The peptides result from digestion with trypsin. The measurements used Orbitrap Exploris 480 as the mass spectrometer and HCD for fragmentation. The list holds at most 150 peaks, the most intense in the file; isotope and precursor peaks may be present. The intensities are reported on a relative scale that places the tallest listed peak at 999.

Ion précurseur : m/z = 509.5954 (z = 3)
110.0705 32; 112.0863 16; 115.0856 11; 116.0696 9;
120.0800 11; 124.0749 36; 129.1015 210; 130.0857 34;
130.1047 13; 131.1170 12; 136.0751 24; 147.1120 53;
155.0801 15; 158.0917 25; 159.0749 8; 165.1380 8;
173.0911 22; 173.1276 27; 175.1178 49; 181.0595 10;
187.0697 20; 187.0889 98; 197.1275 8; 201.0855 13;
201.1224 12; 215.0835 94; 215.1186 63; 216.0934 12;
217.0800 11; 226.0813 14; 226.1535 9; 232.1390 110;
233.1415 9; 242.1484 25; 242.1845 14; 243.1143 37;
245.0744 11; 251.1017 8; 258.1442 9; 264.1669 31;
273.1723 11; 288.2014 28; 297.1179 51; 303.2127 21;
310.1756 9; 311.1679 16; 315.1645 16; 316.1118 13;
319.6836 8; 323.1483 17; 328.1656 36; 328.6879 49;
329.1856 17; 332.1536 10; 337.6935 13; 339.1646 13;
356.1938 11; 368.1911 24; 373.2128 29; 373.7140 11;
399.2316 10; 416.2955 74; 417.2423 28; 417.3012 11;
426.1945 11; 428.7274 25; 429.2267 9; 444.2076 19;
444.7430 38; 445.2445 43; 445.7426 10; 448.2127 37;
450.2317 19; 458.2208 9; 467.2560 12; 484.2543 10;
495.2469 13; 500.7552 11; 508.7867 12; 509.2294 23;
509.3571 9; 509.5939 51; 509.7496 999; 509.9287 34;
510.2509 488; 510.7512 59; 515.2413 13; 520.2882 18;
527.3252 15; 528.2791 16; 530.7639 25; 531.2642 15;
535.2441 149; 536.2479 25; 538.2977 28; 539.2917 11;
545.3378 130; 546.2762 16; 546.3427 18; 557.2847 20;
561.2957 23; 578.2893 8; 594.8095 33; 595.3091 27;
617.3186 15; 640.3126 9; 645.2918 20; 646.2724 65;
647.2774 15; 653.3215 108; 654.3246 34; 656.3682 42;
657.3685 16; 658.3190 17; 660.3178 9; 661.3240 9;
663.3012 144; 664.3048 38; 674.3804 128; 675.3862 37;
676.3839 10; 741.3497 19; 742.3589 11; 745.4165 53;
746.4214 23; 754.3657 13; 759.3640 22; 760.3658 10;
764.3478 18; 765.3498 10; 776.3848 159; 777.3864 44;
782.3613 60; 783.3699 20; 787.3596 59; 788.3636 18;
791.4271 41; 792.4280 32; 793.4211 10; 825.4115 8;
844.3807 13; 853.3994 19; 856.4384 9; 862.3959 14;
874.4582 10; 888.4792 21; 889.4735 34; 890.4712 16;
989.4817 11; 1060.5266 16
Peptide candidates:
1) [Glu->pyro-Glu]-ENLKADEAEELRK	favoured, 75%
Precursor neutral mass: 1525.764 Da
Assignments:
147.1120: y1
303.2127: y2
416.2955: y3
545.3378: y4
273.1723: y4^2
674.3804: y5
337.6935: y5^2
745.4165: y6
373.2128: y6^2
874.4582: y7
989.4817: y8
495.2469: y8^2
1060.5266: y9
530.7639: y9^2
594.8095: y10^2
226.0813: b2
339.1646: b3
467.2560: b4
538.2977: b5
653.3215: b6
782.3613: b7
853.3994: b8
129.1015: y1-18
130.0857: y1-17
527.3252: y4-18
264.1669: y4-18^2
656.3682: y5-18
328.6879: y5-18^2
428.7274: y7-18^2
450.2317: b4-17
520.2882: b5-18
764.3478: b7-18
311.1679: a3
754.3657: a7
825.4115: a8
509.5939: p^3
315.1645: internal-KAD
316.1118: internal-ADE
399.2316: internal-ELR
444.2076: internal-KADE
528.2791: internal-EELR
112.0863: Imm-R-17
130.1047: y1-18 M+1
373.7140: y6^2 M+1
417.3012: y3 M+1
429.2267: y7-18^2 M+1
509.9287: p^3 M+1
531.2642: y9^2 M+1
546.3427: y4 M+1
595.3091: y10^2 M+1
654.3246: b6 M+1
657.3685: y5-18 M+1
675.3862: y5 M+1
676.3839: y5 M+2
746.4214: y6 M+1
765.3498: b7-18 M+1
783.3699: b7 M+1